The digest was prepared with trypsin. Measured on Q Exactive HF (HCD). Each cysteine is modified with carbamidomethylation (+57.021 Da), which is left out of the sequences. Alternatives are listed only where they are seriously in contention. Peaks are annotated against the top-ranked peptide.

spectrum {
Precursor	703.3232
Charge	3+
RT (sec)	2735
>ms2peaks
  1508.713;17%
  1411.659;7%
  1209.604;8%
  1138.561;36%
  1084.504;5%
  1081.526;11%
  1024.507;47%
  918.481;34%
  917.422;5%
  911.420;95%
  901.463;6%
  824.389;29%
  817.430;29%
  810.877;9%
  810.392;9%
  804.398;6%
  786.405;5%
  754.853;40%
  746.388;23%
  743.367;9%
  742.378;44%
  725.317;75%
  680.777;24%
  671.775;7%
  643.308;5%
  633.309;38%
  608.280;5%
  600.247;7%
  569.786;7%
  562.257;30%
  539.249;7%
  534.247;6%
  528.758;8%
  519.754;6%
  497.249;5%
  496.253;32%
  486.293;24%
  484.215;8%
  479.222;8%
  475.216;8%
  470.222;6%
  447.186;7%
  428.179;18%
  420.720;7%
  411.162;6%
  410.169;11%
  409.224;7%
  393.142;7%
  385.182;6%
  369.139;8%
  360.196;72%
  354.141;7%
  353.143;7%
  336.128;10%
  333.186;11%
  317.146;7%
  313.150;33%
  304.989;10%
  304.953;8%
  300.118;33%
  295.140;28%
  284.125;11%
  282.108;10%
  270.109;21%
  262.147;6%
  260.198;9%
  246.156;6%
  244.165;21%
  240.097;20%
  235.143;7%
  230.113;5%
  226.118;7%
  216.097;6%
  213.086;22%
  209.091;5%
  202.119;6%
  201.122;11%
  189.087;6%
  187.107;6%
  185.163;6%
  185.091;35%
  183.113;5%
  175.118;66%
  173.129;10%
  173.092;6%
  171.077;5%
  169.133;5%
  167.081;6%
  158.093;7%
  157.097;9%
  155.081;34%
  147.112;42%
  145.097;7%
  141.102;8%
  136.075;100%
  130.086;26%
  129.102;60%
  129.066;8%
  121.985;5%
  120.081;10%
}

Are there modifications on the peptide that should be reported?
No, there is none to report.

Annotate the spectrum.
175.118 = y1; 262.147 = y2; 333.186 = y3; 496.253 = y4; 633.309 = y5; 746.388 = y6; 817.430 = y7; 409.224 = y7²⁺; 918.481 = y8; 1081.526 = y9; 1138.561 = y10; 569.786 = y10²⁺; 1209.604 = y11; 1411.659 = y13; 1508.713 = y14; 754.853 = y14²⁺; 173.092 = b2; 158.093 = y1-NH3; 479.222 = y4-NH3; 901.463 = y8-NH3; 810.392 = y15-NH3²⁺; 155.081 = b2-H2O; 270.109 = b3-H2O; 145.097 = a2; 216.097 = int(SAG); 282.108 = int(DPS-H2O); 295.140 = int(PSQ-H2O); 300.118 = int(DPS); 313.150 = int(PSQ); 428.179 = int(DPSQ); 136.075 = Y immonium

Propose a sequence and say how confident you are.
1. ATDPSQPDSAGYTALHYASR 0.99
Probably co-isolated: ESHGKPGEYVLSVYSDGQR, 3+, precursor 703.34. Ions: 354.141 = b3; 360.196 = y3; 411.162 = b4; 562.257 = y5; 725.317 = y6; 824.389 = y7; 911.420 = y8; 1024.507 = y9; 1084.504 = b10